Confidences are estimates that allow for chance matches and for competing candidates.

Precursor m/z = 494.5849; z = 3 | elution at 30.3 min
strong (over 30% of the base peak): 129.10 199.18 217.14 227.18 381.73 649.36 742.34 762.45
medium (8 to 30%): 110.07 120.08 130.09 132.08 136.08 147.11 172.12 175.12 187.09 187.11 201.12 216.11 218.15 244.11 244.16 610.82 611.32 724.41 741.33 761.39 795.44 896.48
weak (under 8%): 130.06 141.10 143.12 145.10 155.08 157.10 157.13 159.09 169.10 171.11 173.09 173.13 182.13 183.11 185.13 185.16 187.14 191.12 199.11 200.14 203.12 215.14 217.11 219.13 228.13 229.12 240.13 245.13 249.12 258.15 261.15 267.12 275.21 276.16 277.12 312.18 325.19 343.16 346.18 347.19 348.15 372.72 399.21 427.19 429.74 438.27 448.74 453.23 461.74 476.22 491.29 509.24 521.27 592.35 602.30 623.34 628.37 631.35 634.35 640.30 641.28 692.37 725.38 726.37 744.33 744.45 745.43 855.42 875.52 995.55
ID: GWQDVTATNAYKK (confidence 0.99)
PTMs: none; Bonds covered: 9 of 12; From protein: Tumor protein D52 (Tpd52, Q62393); Measured neutral mass: 1480.733 Da; Residues whose order the peaks leave open: G1-W2, Q3-D4, N9-A10
Peaks accounted for: 129.10 y1-H2O, 130.09 y1-NH3, 136.08 imm Y, 147.11 y1, 159.09 imm W, 216.11 a2, 244.11 b2, 275.21 y2, 312.18 y5++, 438.27 y3, 448.74 y8++, 610.82 y11-H2O++, 611.32 y11-NH3++, 623.34 y5, 724.41 y6, 795.44 y7, 896.48 y8, 995.55 y9

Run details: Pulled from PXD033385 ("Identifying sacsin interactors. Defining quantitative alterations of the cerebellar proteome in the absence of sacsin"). Species in the dataset: Homo sapiens and Mus musculus. Conditions of this sample: strain: C57BL/6; material: cerebellum; genotype: Sacs knockout; extract: whole tissue lysate (8 M urea); method: Orbitrap Exploris 480. The digest was prepared with trypsin. Ions fragmented via HCD.